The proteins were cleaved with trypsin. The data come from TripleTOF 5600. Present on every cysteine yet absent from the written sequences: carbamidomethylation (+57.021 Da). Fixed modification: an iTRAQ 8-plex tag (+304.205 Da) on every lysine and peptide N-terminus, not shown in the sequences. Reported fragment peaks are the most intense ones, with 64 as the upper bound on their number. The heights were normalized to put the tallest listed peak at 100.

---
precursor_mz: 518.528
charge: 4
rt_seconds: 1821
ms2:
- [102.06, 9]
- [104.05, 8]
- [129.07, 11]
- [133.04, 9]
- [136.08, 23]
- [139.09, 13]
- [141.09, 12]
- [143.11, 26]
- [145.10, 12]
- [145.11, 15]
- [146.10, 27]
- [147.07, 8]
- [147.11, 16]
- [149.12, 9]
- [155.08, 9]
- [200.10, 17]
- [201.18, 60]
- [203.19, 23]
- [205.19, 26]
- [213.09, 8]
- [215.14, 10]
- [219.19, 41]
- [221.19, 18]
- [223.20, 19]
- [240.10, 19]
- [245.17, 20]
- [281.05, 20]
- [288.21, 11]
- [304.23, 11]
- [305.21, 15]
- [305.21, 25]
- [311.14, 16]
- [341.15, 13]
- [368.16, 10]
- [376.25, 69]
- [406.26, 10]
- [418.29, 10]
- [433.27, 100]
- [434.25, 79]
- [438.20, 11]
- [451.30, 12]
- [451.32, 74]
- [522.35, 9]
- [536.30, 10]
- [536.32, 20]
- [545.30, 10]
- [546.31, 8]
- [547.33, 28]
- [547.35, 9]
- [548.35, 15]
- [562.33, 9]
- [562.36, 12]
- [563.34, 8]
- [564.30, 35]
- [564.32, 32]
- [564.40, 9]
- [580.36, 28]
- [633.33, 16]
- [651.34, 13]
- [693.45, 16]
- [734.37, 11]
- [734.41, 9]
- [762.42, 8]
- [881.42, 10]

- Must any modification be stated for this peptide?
  None to report.

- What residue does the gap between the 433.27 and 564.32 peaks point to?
  With a residue mass of 131.04, methionine (M) matches the gap of 131.05.

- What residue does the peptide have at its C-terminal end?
  K, lysine.

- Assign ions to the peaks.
  451.32: y1
580.36: y2
693.45: y3
376.25: b1
433.27: b2
564.32: b3
651.34: b4
881.42: b6
562.36: y2-H2O
563.34: y2-NH3
633.33: b4-H2O
536.32: a3
102.06: Imm-E
104.05: Imm-M

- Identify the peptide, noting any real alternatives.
  AGMSTEQAQGLLEK
Confidence: 90%

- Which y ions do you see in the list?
  y1, y2 and y3.